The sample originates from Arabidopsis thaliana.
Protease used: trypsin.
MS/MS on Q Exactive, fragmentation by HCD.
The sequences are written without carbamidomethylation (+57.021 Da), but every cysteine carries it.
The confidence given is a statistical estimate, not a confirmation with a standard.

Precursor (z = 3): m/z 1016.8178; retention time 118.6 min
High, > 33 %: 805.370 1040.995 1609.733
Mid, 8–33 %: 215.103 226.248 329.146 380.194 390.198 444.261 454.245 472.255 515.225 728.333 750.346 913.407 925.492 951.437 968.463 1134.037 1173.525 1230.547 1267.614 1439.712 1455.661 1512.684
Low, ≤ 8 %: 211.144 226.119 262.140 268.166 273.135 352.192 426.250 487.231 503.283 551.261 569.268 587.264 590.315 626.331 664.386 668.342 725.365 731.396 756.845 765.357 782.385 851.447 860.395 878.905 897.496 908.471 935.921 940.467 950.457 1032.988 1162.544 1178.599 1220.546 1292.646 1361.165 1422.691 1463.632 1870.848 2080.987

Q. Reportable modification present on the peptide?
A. None to report.

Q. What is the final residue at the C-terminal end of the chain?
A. K, that is, lysine.

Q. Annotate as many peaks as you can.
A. int(PL) 211.144, b2 215.103, int(PQ) 226.119, y2 262.140, int(PLG) 268.166, b3 329.146, int(PGPQ) 380.194, y4 390.198, int(WPLG) 454.245, int(PIGGF) 472.255, a4 487.231, y5 503.283, b4 515.225, y10^2+ 587.264, y6 590.315, int(PLGWPI) 664.386, b6 725.365, y13^2+ 728.333, y7 750.346, y14^2+ 756.845, b7-NH3 765.357, b7 782.385, y15^2+ 805.370, y16^2+ 878.905, y8 913.407, y18^2+ 935.921, a8 940.467, b8-H2O 950.457, b8-NH3 951.437, b8 968.463, y20^2+ 1040.995, y21^2+ 1134.037, y22^2+ 1162.544, y10 1173.525, b10 1178.599, y11 1230.547, y24^2+ 1267.614, b12 1292.646, b13-NH3 1422.691, b13 1439.712, y13 1455.661, y14 1512.684, y15 1609.733, y18 1870.848, y20 2080.987

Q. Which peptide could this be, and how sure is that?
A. DVNWPLGWPIGGFPGPQGPYYCSIGADK, near certain, 99%